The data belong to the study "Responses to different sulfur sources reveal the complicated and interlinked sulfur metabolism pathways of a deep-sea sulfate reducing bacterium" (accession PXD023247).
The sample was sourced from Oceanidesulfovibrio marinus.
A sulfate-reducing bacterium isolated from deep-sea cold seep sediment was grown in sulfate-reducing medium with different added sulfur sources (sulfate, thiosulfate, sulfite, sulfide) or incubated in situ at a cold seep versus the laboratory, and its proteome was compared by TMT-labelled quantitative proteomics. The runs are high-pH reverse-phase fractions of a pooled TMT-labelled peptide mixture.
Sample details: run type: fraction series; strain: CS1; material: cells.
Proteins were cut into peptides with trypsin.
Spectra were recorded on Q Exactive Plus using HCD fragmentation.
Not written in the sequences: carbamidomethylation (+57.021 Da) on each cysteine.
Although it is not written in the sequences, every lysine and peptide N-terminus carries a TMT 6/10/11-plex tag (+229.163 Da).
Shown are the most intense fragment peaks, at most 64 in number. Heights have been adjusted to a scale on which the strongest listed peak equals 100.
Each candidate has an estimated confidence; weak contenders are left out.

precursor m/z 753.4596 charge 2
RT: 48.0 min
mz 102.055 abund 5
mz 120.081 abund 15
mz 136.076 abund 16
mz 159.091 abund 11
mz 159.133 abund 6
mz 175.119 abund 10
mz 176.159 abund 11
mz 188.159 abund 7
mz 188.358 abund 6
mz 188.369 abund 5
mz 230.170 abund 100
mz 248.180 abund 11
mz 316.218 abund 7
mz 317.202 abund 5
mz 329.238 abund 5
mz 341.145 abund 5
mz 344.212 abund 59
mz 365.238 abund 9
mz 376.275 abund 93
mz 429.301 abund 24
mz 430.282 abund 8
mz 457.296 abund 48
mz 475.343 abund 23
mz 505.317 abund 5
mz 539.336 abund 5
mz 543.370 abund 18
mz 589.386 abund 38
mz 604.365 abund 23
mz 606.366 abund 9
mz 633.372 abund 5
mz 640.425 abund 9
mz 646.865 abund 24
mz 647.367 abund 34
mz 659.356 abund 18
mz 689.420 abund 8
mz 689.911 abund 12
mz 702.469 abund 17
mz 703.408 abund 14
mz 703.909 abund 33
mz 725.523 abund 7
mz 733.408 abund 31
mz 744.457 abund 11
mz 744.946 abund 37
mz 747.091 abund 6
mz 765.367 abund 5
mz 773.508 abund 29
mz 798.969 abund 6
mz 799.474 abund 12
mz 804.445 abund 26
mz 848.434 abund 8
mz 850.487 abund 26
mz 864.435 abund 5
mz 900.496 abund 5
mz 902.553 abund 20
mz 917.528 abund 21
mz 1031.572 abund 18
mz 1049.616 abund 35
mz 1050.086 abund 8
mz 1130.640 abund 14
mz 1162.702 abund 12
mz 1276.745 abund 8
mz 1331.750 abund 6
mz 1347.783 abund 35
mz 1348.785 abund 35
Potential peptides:
1. NIFEAINVK (confidence 99%)
Mods: only the fixed ones
Formula: C64[13C]8H118N14[15N]2O18
Cleavages seen: 8 of 8
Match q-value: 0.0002
Stretches of unproven order: none
Peak identities:
  102.06 immonium E
  120.08 immonium F
  230.17 whole tag
  316.22 a1
  344.21 b1
  376.28 y1
  429.30 a2
  457.30 b2
  475.34 y2
  589.39 y3
  604.37 b3
  702.47 y4
  733.41 b4
  744.46 parent-18^2+
  744.95 parent-17^2+
  773.51 y5
  804.45 b5
  900.50 b6-17
  902.55 y6
  917.53 b6
  1031.57 b7
  1049.62 y7
  1130.64 b8
  1162.70 y8